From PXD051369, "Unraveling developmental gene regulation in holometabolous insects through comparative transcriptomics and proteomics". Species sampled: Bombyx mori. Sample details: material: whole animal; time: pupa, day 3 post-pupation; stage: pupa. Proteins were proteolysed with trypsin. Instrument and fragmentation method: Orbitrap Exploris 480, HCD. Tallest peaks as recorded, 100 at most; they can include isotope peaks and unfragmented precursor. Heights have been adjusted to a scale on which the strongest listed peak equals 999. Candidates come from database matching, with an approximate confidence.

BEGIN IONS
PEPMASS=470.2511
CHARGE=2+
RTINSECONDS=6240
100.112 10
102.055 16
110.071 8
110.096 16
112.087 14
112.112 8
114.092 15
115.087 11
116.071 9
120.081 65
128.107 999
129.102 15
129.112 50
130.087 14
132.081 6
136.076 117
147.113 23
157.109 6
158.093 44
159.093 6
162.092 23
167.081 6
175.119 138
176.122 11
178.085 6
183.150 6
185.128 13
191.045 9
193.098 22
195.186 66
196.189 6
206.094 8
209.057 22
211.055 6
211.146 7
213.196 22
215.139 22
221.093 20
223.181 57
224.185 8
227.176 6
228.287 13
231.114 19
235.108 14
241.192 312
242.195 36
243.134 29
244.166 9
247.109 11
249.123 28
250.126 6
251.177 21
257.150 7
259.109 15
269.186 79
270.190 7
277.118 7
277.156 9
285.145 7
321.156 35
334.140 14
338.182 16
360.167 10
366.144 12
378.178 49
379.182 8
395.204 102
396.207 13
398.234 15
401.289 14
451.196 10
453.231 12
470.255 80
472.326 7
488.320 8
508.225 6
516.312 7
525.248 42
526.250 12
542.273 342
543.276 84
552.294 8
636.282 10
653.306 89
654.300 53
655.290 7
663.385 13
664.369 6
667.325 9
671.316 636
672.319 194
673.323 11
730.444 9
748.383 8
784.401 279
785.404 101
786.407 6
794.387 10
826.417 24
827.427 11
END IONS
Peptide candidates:
#1 (+42.01)-LLEFGYR (confidence 0.85)
Modifications: acetylation on the N-terminus
Elemental formula: C45H66N10O12
Share of listed intensity explained: 83%
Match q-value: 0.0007
Species: Bombyx mori
Measured neutral mass: 938.488 Da
Marked peaks:
- 175.12: y1
- 338.18: y2
- 395.20: y3
- 542.27: y4
- 671.32: y5
- 784.40: y6
- 269.19: b2
- 157.11: y1-H2O
- 158.09: y1-NH3
- 321.16: y2-NH3
- 378.18: y3-NH3
- 525.25: y4-NH3
- 653.31: y5-H2O
- 251.18: b2-H2O
- 128.11: a1
- 241.19: a2
- 193.10: int(GY-CO)
- 215.14: int(LE-CO)
- 221.09: int(GY)
- 243.13: int(LE)
- 249.12: int(EF-CO)
- 259.11: int(EF-H2O)
- 277.12: int(EF)
- 334.14: int(EFG)
- 102.06: imm E
- 112.09: imm R-NH3
- 120.08: imm F
- 129.11: imm R
- 136.08: imm Y
- 176.12: y1 13C
- 242.20: a2 13C
- 250.13: int(EF-CO) 13C
- 270.19: b2 13C
- 379.18: y3-NH3 13C
- 396.21: y3 13C
- 526.25: y4-NH3 13C
- 543.28: y4 13C
- 672.32: y5 13C
- 673.32: y5 13C2
- 785.40: y6 13C
- 786.41: y6 13C2